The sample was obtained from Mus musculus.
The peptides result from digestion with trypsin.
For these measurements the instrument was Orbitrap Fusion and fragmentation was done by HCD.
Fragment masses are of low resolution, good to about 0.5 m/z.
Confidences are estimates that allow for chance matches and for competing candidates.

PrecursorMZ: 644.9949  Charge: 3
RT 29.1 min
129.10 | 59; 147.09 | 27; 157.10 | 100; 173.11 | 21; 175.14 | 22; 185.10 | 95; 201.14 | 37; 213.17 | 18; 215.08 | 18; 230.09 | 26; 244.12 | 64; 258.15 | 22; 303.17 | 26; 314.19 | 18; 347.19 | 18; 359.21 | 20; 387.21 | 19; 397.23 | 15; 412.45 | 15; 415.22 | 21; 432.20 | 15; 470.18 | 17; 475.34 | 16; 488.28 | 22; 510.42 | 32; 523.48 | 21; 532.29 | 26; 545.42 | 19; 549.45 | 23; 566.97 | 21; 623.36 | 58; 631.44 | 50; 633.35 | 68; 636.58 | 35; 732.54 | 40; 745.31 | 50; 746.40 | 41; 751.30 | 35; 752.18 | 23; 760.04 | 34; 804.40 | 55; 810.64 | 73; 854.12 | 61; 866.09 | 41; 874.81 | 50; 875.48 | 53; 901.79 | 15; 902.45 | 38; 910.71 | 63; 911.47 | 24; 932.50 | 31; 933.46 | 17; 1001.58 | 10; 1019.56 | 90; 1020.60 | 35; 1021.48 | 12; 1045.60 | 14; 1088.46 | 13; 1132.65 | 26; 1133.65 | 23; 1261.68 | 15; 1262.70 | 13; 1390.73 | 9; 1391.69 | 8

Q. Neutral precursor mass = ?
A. Using (m/z − 1.00728) × 3, the mass is 1931.963 Da.

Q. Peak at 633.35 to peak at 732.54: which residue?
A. gap=99.19; residue=valine (V); residue mass=99.07

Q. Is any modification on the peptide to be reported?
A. No, there is none to report.

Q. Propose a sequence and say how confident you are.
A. LAETQEEISAEVSAKAEK
Match probability: 99%
Also possible: -

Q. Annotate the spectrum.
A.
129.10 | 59 y1-H2O; 147.09 | 27 y1; 157.10 | 100 a2; 173.11 | 21 ?; 175.14 | 22 ?; 185.10 | 95 b2; 201.14 | 37 ?; 213.17 | 18 ?; 215.08 | 18 ?; 230.09 | 26 ?; 244.12 | 64 ?; 258.15 | 22 y2-H2O; 303.17 | 26 ?; 314.19 | 18 b3; 347.19 | 18 y3; 359.21 | 20 ?; 387.21 | 19 a4; 397.23 | 15 b4-H2O; 412.45 | 15 ?; 415.22 | 21 b4; 432.20 | 15 ?; 470.18 | 17 ?; 475.34 | 16 y4; 488.28 | 22 ?; 510.42 | 32 y10^2; 523.48 | 21 ?; 532.29 | 26 ?; 545.42 | 19 ?; 549.45 | 23 ?; 566.97 | 21 y11^2; 623.36 | 58 ?; 631.44 | 50 y12^2; 633.35 | 68 y6; 636.58 | 35 ?; 732.54 | 40 y7; 745.31 | 50 ?; 746.40 | 41 ?; 751.30 | 35 ?; 752.18 | 23 ?; 760.04 | 34 y14^2; 804.40 | 55 ?; 810.64 | 73 y15^2; 854.12 | 61 ?; 866.09 | 41 ?; 874.81 | 50 y16^2; 875.48 | 53 ?; 901.79 | 15 ?; 902.45 | 38 ?; 910.71 | 63 y17^2; 911.47 | 24 ?; 932.50 | 31 y9; 933.46 | 17 y9+i; 1001.58 | 10 b9; 1019.56 | 90 y10; 1020.60 | 35 y10+i; 1021.48 | 12 ?; 1045.60 | 14 ?; 1088.46 | 13 ?; 1132.65 | 26 y11; 1133.65 | 23 y11+i; 1261.68 | 15 y12; 1262.70 | 13 y12+i; 1390.73 | 9 y13; 1391.69 | 8 y13+i